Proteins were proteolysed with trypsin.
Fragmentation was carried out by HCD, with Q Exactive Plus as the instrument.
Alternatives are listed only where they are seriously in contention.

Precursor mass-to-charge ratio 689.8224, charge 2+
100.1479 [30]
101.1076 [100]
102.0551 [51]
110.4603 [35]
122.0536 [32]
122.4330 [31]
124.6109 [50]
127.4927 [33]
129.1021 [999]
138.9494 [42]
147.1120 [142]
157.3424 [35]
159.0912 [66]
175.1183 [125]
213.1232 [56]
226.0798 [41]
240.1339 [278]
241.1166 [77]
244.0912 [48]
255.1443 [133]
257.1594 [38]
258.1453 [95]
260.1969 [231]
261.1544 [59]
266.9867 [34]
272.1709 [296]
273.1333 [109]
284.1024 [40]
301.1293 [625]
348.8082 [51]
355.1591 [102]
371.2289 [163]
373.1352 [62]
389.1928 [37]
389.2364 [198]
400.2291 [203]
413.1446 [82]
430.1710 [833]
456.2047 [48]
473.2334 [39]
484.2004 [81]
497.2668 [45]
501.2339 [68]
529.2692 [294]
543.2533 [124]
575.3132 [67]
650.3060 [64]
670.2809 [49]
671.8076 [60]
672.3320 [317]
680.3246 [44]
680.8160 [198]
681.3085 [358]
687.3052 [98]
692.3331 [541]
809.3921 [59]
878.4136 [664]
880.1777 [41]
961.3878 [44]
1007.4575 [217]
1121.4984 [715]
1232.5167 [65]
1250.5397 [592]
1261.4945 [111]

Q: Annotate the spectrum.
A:
internal NEW 430.1710
y8 1121.4984
y6 878.4136
y9 1250.5397
y5 692.3331
p-NH3++ 681.3085
y2 272.1709
y4 529.2692
b2-H2O 240.1339
y7 1007.4575
y3 400.2291
p-H2O++ 680.8160
y2-NH3 255.1443
y1 175.1183
b3-NH3 355.1591
a1 101.1076
b5 687.3052
b2 258.1453
b4-NH3 484.2004
b2-NH3 241.1166
b4 501.2339
imm. W 159.0912
internal ENE 373.1352
imm. E 102.0551
b5-NH3 670.2809
internal EN 244.0912
internal EN-H2O 226.0798
a4 473.2334

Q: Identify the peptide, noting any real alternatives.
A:
1) KENEWYEQPR	secure, 99%

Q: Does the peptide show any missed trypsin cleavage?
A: Number missed: 1, directly after K1.

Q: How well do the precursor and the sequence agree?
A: The m/z should be 689.8229 in theory, so the error is -0.8 ppm.

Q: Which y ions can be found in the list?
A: y1, y2, y3, y4, y5, y6, y7, y8 and y9.